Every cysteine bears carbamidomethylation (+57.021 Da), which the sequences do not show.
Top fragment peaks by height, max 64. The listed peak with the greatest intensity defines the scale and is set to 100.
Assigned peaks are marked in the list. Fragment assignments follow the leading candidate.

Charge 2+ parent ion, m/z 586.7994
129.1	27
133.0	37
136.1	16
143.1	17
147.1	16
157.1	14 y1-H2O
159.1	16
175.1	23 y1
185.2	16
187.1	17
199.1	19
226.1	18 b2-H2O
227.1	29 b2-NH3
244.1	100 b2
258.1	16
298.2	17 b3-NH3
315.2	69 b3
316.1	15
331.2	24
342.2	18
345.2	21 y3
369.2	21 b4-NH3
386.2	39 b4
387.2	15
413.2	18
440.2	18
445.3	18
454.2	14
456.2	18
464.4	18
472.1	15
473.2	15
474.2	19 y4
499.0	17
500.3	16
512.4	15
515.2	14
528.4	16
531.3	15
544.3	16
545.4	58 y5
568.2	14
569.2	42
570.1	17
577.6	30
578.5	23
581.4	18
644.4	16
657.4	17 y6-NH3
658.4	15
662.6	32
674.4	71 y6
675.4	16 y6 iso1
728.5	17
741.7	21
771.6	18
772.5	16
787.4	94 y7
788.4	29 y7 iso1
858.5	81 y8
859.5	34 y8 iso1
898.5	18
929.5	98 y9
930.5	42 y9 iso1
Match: DQAALEAEVAR
Assignment confidence: 0.99
Mods: none | Molecular formula: C48H81N15O19 | Calculated mass: 1171.5833 Da | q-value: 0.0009 | Cleavage: one end was not made by the enzyme

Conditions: Proteins were proteolysed with trypsin. The spectra come from Orbitrap Fusion, and fragmentation was by HCD. Fragments were measured at unit resolution, so match them within 0.5 m/z.